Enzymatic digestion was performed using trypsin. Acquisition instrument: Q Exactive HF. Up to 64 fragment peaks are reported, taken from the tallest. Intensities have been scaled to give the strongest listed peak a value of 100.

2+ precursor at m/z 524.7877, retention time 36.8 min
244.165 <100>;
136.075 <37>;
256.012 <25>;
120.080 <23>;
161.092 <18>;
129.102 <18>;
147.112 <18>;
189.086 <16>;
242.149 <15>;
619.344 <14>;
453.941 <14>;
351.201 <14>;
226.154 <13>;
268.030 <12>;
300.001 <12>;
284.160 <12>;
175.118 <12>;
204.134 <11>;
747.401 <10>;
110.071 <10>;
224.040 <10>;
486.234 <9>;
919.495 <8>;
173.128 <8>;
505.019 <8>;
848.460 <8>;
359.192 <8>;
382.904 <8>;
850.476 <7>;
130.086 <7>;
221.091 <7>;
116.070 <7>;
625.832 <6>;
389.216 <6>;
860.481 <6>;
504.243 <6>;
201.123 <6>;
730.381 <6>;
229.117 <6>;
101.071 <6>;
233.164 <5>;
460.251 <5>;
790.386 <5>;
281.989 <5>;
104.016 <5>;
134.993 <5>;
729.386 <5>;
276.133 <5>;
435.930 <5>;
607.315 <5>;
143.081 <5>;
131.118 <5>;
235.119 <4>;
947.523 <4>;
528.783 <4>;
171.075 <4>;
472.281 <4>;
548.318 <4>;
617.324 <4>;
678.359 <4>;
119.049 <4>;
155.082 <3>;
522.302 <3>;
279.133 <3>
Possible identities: {"TSLQFIDPK": "99%"}
Mods: none | Monoisotopic mass: 1047.5601 Da | Mass error: +0.7 ppm | Matched intensity: 46% | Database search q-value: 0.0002 | Residues whose order the peaks leave open: F5-I6
Peaks accounted for: 101.071 -> imm(Q), 120.080 -> imm(F), 129.102 -> y(1)-18, 130.086 -> y(1)-17, 147.112 -> y(1), 161.092 -> a(2), 171.075 -> b(2)-18, 189.086 -> b(2), 226.154 -> y(2)-18, 244.165 -> y(2), 284.160 -> b(3)-18, 359.192 -> y(3), 389.216 -> internal LQF, 504.243 -> internal QFID, 619.344 -> y(5), 729.386 -> y(6)-18, 730.381 -> y(6)-17, 747.401 -> y(6), 860.481 -> y(7), 947.523 -> y(8)
Probable co-eluting peptide: YGTPPHAGLAFGLDR, charge 3, m/z 524.60; its peaks: 175.118 -> y(1), 221.091 -> b(2), 460.251 -> y(4), 607.315 -> y(5), 678.359 -> y(6), 848.460 -> y(8), 919.495 -> y(9)